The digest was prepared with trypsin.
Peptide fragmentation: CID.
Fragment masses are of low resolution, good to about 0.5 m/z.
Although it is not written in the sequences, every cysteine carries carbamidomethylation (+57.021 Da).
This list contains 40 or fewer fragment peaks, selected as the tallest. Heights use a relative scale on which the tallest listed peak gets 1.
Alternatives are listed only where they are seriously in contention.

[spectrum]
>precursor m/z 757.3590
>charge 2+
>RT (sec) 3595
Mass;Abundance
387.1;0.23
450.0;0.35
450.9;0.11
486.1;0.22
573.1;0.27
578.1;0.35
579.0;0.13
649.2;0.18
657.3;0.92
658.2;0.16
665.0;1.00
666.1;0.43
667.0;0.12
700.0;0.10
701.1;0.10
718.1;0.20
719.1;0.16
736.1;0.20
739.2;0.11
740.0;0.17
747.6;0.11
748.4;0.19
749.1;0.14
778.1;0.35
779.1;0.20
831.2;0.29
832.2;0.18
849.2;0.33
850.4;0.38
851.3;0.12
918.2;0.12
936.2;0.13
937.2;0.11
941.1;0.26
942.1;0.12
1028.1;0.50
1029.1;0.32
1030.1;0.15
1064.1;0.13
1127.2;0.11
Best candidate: SIWVSYLSQCDR (confidence 0.99)
Mods: only the fixed ones
Formula: C66H100N18O21S
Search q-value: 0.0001
Observed mass: 1512.703 Da
Ion assignments:
b3	387.1
y3	450.0
y3+i	450.9
b4	486.1
b5	573.1
y4	578.1
y4+i	579.0
y10²⁺	657.3
y5	665.0
y5+i	666.1
b6-H2O	718.1
b6	736.1
parent-H2O²⁺	748.4
y6	778.1
y6+i	779.1
b7-H2O	831.2
b7-H2O+i	832.2
b7	849.2
b8-H2O	918.2
b8	936.2
y8	1028.1
y8+i	1029.1
y9	1127.2